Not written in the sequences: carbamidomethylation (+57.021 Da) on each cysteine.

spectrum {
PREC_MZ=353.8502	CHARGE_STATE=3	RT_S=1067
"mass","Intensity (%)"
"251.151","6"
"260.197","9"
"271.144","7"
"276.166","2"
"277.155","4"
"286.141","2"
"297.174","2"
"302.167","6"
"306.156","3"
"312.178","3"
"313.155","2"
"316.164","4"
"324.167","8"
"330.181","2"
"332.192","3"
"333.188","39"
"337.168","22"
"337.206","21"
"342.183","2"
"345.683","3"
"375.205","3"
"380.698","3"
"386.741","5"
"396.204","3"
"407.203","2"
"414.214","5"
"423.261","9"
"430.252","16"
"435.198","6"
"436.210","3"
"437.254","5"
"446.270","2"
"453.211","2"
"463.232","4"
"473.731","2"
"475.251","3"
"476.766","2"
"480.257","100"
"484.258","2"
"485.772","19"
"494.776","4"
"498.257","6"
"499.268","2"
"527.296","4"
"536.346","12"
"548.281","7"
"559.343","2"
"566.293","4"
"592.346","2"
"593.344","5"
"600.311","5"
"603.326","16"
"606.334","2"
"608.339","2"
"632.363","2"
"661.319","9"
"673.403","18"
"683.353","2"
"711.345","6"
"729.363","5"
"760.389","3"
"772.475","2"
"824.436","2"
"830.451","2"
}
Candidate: LGEVYWHR
Confidence in the match: 90%
Molecular formula: C50H70N14O12 | Precursor error: -0.9 ppm | Share of listed intensity explained: 6% | Bond coverage: 5 of 7 | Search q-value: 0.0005 | Precursor neutral mass: 1058.529 Da | Order not shown by the fragments: G2-E3, H7-R8
Peak identities:
661.319: y4
498.257: y3
760.389: y5
312.178: y2
436.210: y6-H2O 2+
380.698: y5 2+
473.731: y7 2+
Likely interfering peptide: AESVHLYLK, 3+, precursor 353.87. Ions: y2 260.197, y3 423.261, y4 536.346, y5 673.403, y6 772.475

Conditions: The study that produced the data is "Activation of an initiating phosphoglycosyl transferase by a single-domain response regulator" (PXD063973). The sample material stems from Myxococcus xanthus DK 1622. Experimental condition: strain: DK1622 background; material: cells. Proteins were proteolysed with trypsin. Acquired on Orbitrap Exploris 480 with HCD.